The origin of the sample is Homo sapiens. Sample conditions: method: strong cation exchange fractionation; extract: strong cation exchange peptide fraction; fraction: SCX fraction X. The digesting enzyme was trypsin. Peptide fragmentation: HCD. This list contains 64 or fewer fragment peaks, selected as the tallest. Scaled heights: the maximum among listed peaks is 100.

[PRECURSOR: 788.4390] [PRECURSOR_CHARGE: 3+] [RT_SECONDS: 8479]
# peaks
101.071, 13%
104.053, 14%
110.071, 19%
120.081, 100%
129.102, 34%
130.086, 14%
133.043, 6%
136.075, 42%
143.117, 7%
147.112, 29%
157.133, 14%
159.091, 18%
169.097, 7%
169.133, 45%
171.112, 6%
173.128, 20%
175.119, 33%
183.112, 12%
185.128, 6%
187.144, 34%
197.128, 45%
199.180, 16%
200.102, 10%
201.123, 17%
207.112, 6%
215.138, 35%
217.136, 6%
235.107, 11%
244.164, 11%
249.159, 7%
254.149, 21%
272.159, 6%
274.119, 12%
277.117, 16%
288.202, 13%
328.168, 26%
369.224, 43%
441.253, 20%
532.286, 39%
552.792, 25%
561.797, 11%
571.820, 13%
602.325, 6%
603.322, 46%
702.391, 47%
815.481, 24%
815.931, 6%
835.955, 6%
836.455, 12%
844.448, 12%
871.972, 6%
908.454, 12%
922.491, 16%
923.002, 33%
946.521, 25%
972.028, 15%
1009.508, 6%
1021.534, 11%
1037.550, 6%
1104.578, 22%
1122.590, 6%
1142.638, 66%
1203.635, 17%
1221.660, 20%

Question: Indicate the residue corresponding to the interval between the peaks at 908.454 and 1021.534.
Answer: Difference 113.080, in line with leucine or isoleucine (L/I) (residue mass 113.084).

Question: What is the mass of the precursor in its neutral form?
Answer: It comes to 2362.295 Da, via (m/z − 1.00728) × 3.

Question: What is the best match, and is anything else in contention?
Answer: AQNSVGHTLITVPVMIVAYPPR
How sure: highly likely

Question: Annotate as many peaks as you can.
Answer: 175.12 [y1], 369.22 [y3], 532.29 [y4], 603.32 [y5], 702.39 [y6], 815.48 [y7], 946.52 [y8], 1142.64 [y10], 571.82 [y10(2+)], 200.10 [b2], 908.45 [b9], 1021.53 [b10], 1122.59 [b11], 561.80 [b11(2+)], 1221.66 [b12], 1104.58 [b11-18], 552.79 [b11-18(2+)], 1203.64 [b12-18], 602.33 [b12-18(2+)], 871.97 [b17-18(2+)], 1037.55 [b20-18(2+)], 143.12 [int. VA-28], 169.13 [int. VP-28], 171.11 [int. VA], 173.13 [int. TV-28], 183.11 [int. TV-18], 187.14 [int. TL-28], 197.13 [int. VP], 201.12 [int. TV], 207.11 [int. AY-28], 215.14 [int. TL], 235.11 [int. AY], 328.17 [int. PVM], 441.25 [int. PVMI], 101.07 [Q immonium], 104.05 [M immonium], 110.07 [H immonium], 136.08 [Y immonium]

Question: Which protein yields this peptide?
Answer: Immunoglobulin superfamily member 10 (IGSF10, Q6WRI0), residues 2508 to 2529.

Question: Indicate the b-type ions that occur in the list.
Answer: b2, b9, b10, b11 and b12.